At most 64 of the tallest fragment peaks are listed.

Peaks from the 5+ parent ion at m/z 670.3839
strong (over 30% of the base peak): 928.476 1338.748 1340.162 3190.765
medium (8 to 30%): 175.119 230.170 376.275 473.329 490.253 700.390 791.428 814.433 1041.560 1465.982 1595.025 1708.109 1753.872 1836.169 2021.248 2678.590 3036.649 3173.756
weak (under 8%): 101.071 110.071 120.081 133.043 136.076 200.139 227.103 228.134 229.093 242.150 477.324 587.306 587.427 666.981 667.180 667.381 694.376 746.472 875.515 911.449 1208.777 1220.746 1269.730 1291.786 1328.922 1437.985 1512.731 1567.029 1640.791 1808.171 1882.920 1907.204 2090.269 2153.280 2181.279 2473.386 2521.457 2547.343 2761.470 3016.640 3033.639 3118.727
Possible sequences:
1. [+229.1629]-K[+229.1629]LTGIK[+229.1629]HELQANC[+57.0215]YEEVK[+229.1629]DR | 99%
Modifications: a TMT 6/10/11-plex tag on the N-terminus, a TMT 6/10/11-plex tag on K1, a TMT 6/10/11-plex tag on K6, carbamidomethylation on C13 and a TMT 6/10/11-plex tag on K18
Elemental formula: C136[13C]16H251N35[15N]4O42S
Calculated mass: 3346.8843 Da
Mass error: -0.3 ppm
Intensity explained: 33%
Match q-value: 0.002
Source protein: Cofilin-1 (CFL1, P23528)
Position in protein: 127-146
Fragment ions:
y1 175.119
y4 746.472
y5 875.515
y10 1512.731
y11 1640.791
y12 1753.872
y13 1882.920
y17 2547.343
y19 2761.470
b1 587.427
b6 1328.922
b7 1465.982
b8 1595.025
b9 1708.109
b10 1836.169
b11 1907.204
b12 2021.248
b13 2181.279
b15 2473.386
b19 3173.756
a7 1437.985
a8 1567.029
a10 1808.171
a13 2153.280
prec-NH3^5 666.981
immonium Q 101.071
immonium H 110.071
immonium C(cam) 133.043
immonium Y 136.076
cleaved tag 230.170
prec-NH3^5+i 667.180
prec-NH3^5+2i 667.381

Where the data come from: The biological source of the sample is Homo sapiens. Experimental condition: material: esophageal biopsy; multiplexed: Barrett's esophagus, paired adjacent normal and non-Barrett's control biopsies. For digestion, trypsin was used. Instrument for these spectra: Q Exactive HF-X. Note that fragments of known charge are reported as if singly charged.